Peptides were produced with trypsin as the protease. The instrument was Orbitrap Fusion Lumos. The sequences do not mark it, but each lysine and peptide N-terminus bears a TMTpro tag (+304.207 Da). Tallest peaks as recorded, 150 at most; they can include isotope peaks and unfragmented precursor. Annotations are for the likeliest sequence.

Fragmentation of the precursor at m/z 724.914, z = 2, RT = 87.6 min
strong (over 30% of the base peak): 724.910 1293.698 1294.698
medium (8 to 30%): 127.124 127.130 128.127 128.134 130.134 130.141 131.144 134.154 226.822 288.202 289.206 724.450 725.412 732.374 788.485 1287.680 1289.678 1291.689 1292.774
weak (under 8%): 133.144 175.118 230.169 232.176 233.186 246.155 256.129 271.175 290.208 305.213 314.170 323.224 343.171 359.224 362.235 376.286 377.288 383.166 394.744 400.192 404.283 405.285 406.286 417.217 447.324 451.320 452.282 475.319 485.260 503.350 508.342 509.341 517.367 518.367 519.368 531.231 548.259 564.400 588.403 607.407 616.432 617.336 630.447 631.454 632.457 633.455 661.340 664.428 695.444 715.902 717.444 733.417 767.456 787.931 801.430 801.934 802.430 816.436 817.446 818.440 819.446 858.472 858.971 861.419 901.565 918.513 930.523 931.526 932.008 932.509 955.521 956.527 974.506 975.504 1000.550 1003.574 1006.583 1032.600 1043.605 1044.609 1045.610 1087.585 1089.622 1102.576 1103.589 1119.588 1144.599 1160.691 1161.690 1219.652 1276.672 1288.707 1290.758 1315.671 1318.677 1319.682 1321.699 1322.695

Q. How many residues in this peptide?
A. The peptide is 11 residues long.

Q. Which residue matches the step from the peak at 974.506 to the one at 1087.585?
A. Taking the difference yields 113.079, in agreement with leucine or isoleucine (L/I), residue mass 113.084.

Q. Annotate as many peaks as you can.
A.
ion	m/z
y1	175.118
y2	246.155
y4	417.217
y5	548.259
y6	661.340
y7	732.374
y8	861.419
y9	974.506
y10	1087.585
b1	362.235
b2	475.319
b3	588.403
b4	717.444
b5	788.485
b6	901.565
b7	1032.600
b8	1089.622
y3-NH3	343.171
y4-NH3	400.192
y5-NH3	531.231
a2	447.324
parent-H2O++	715.902
parent++	724.910
LEA internal	314.170
intact tag	305.213
tag reporter	127.124
tag reporter	127.130
tag reporter	128.127
tag reporter	128.134
tag reporter	130.134
tag reporter	130.141
tag reporter	131.144
tag reporter	133.144
tag reporter	134.154
parent++ M+1	725.412
y9 M+1	975.504

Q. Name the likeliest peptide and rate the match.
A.
#1 GILEALMGNAR, confident

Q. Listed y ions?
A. y1, y2, y4, y5, y6, y7, y8, y9 and y10.

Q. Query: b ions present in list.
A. b1, b2, b3, b4, b5, b6, b7 and b8.

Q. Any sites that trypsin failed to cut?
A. None were missed.